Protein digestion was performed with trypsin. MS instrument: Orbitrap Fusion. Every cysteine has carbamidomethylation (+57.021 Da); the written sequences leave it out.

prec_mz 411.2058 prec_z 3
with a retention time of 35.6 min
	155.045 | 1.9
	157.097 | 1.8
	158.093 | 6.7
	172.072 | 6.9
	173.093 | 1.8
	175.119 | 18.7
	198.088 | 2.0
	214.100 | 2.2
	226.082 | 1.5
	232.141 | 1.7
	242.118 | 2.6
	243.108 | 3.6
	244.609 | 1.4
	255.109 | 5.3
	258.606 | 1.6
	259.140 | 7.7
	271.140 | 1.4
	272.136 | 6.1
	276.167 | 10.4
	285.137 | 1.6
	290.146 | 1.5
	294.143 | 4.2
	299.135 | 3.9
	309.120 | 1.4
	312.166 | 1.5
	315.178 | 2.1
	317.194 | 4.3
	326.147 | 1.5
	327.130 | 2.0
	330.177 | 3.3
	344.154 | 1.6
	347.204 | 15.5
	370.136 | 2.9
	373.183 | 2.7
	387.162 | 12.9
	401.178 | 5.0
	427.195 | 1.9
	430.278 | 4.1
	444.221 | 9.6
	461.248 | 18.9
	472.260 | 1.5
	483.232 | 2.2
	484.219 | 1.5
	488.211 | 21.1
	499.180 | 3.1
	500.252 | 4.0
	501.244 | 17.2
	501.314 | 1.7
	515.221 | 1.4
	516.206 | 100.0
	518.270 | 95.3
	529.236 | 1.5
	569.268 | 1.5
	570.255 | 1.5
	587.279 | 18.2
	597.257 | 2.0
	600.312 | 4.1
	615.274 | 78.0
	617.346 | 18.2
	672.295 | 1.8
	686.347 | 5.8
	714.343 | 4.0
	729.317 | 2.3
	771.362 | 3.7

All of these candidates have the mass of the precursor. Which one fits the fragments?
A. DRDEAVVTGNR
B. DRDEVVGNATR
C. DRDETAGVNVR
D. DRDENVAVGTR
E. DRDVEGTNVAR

DRDEVVGNATR (B).

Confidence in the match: secure, 99%
Peak identities: 516.206 = b4, 518.270 = y5, 615.274 = b5, 488.211 = a4, 461.248 = y4, 175.119 = y1, 587.279 = a5, 501.244 = y5-NH3, 347.204 = y3, 387.162 = b3, 276.167 = y2, 444.221 = y4-NH3, 259.140 = y2-NH3, 172.072 = int(GN), 158.093 = y1-NH3, 272.136 = b2, 686.347 = a6, 255.109 = b2-NH3, 401.178 = int(RDE), 600.312 = y6-NH3, 714.343 = b6, 299.135 = b5-H2O^2, 771.362 = b7, 243.108 = int(GNA), 330.177 = y3-NH3, 499.180 = b4-NH3, 370.136 = b3-NH3, 597.257 = b5-H2O, 173.093 = int(AT), 157.097 = int(VG), 344.154 = int(GNAT), 258.606 = b4^2, 271.140 = int(VGN)
Probable co-eluting peptide: AREENEALAAR, charge 3, m/z 410.55; its peaks: 317.194 = y3, 430.278 = y4, 501.314 = y5, 729.317 = b6